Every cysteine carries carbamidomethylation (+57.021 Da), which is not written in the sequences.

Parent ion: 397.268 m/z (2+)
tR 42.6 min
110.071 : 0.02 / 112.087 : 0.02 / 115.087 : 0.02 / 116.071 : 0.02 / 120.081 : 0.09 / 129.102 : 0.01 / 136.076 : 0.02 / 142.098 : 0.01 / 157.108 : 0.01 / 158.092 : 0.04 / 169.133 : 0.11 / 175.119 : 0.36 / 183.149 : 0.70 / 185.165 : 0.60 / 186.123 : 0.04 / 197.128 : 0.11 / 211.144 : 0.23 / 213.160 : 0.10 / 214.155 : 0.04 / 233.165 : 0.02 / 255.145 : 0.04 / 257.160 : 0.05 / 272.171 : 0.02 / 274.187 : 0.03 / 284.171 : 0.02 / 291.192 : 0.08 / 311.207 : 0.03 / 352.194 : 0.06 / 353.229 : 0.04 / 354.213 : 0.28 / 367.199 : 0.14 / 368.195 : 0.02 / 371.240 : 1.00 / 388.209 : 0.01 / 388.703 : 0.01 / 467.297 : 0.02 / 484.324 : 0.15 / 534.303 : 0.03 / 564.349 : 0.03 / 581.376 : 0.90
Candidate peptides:
* VLPLPVR, 99%
Mods: none
Elemental formula: C38H68N10O8
Matched intensity: 88%
Bonds covered: 5 of 6
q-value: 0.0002
Protein: Circadian clock oscillator protein KaiB (kaiB, Q79PF5)
Location: 67-73
Taxon: Synechococcus elongatus
Neutral mass: 792.521 Da
Fragment matches: 175.119 -> y1 | 274.187 -> y2 | 371.240 -> y3 | 484.324 -> y4 | 581.376 -> y5 | 291.192 -> y5(2+) | 213.160 -> b2 | 157.108 -> y1-18 | 158.092 -> y1-17 | 257.160 -> y2-17 | 353.229 -> y3-18 | 354.213 -> y3-17 | 467.297 -> y4-17 | 564.349 -> y5-17 | 185.165 -> a2 | 169.133 -> internal PV-28 | 183.149 -> internal LP-28 | 197.128 -> internal PV | 211.144 -> internal LP | 112.087 -> immonium R-17

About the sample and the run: Species of origin: Synechococcus elongatus PCC 7942 = FACHB-805. Sample conditions: strain: PCC 7942; material: isolated thylakoid membranes; genotype: wild type; medium: BG11; treatment: growth light (40 µmol photons m-2 s-1); time: 14 days. Proteins were digested with trypsin. The measurements were made on Q Exactive.